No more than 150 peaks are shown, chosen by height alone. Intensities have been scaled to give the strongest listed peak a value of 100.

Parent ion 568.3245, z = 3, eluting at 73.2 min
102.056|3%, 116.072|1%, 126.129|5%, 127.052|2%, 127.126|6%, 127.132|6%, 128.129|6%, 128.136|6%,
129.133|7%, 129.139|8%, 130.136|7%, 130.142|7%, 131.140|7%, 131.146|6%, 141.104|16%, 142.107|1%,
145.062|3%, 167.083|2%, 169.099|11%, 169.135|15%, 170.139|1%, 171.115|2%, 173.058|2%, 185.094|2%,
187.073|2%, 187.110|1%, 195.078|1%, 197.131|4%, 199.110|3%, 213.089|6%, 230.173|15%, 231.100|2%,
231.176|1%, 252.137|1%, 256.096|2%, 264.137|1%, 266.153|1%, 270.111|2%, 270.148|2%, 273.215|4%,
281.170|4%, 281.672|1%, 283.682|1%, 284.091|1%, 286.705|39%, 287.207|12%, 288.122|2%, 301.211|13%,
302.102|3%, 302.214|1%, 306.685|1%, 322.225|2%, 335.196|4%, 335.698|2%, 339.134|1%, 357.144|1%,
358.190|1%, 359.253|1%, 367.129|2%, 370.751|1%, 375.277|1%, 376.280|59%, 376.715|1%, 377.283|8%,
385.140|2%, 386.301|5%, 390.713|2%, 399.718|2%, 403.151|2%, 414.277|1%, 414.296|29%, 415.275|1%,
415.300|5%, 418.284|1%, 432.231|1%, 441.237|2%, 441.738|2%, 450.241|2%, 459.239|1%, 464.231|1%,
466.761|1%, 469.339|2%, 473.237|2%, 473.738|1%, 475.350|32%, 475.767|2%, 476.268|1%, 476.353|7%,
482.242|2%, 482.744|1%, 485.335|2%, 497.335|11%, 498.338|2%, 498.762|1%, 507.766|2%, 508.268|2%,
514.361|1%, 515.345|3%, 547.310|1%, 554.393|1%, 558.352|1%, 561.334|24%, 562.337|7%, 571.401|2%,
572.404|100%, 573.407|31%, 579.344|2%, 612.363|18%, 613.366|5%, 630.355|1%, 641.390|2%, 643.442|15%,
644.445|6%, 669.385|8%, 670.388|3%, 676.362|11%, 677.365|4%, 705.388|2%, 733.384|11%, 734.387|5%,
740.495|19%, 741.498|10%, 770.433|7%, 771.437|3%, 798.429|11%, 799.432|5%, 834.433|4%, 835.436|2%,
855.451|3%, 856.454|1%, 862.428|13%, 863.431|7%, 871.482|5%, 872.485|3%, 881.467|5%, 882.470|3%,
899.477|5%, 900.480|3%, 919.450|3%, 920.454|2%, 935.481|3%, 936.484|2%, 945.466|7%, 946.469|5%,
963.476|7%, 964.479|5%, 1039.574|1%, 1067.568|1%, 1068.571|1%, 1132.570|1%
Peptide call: (+229.16)-ALM(+15.99)N(+0.98)GETPAPVK(+229.16)
Confidence: 50%
Also possible: (+229.16)-AIM(+15.99)N(+0.98)GETPAPVK(+229.16), 50%
The sequence fits with Ile and with Leu.
Fragment matches, assuming the first: Imm-E at 102.056, tag reporter at 126.129, tag reporter at 127.126, tag reporter at 127.132, tag reporter at 128.129, tag reporter at 128.136, tag reporter at 129.133, tag reporter at 129.139, tag reporter at 130.136, tag reporter at 130.142, tag reporter at 131.140, tag reporter at 131.146, internal-PA-CO at 141.104, internal-PA-CO isotope at 142.107, internal-N(+0.98)G-CO at 145.062, internal-PA at 169.099, internal-PV-CO at 169.135, internal-PV-CO isotope at 170.139, internal-TP-CO at 171.115, internal-N(+0.98)G at 173.058, internal-GE at 187.073, internal-PV at 197.131, internal-TP at 199.110, internal-ET-H2O at 213.089, cleaved tag at 230.173, internal-ET at 231.100, cleaved tag isotope at 231.176, internal-TPA-H2O at 252.137, internal-PAP at 266.153, internal-GET-H2O at 270.111, internal-TPA at 270.148, a1+ at 273.215, internal-N(+0.98)GE-H2O at 284.091, y3++ at 286.705, y3++ isotope at 287.207, internal-GET at 288.122, b1+ at 301.211, internal-N(+0.98)GE at 302.102, b1+ isotope at 302.214, y4++ at 322.225, y1-NH3+ at 359.253, y5++ at 370.751, y1+ at 376.280, y1+ isotope at 377.283, a2+ at 386.301, internal-N(+0.98)GET at 403.151, b2+ at 414.296, b2+ isotope at 415.300, y2+ at 475.350, y2+ isotope at 476.353, b3-CH4SO+ at 497.335, b3-CH4SO+ isotope at 498.338, y3-H2O+ at 554.393, b3+ at 561.334, b3+ isotope at 562.337, y3+ at 572.404, y3+ isotope at 573.407, b4-CH4SO+ at 612.363, b4-CH4SO+ isotope at 613.366, y4+ at 643.442, y4+ isotope at 644.445, b5-CH4SO+ at 669.385, b5-CH4SO+ isotope at 670.388, b4+ at 676.362, b4+ isotope at 677.365, a5+ at 705.388, b5+ at 733.384, b5+ isotope at 734.387, y5+ at 740.495, y5+ isotope at 741.498, b6-CH4SO+ at 798.429, b6-CH4SO+ isotope at 799.432, a6+ at 834.433, a6+ isotope at 835.436, b6+ at 862.428, b6+ isotope at 863.431, b7-CH4SO+ at 899.477, b7-CH4SO+ isotope at 900.480, a7+ at 935.481, a7+ isotope at 936.484, b7-H2O+ at 945.466, b7-H2O+ isotope at 946.469, b7+ at 963.476, b7+ isotope at 964.479, b9-CH4SO+ at 1067.568, b9-CH4SO+ isotope at 1068.571

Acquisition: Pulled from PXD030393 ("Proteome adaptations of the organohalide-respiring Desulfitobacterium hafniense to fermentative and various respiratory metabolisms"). The sample material stems from Desulfitobacterium hafniense DCB-2. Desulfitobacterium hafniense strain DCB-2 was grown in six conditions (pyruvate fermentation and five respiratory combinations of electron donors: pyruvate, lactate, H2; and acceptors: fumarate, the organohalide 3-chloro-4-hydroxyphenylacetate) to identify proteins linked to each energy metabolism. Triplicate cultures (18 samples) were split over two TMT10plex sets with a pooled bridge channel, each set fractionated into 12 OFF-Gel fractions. Conditions of this sample: strain: DCB-2; material: cells; extract: OFF-Gel peptide fraction; fraction: 01. The peptides result from digestion with trypsin. Instrument = Orbitrap Fusion Lumos; fragmentation = HCD.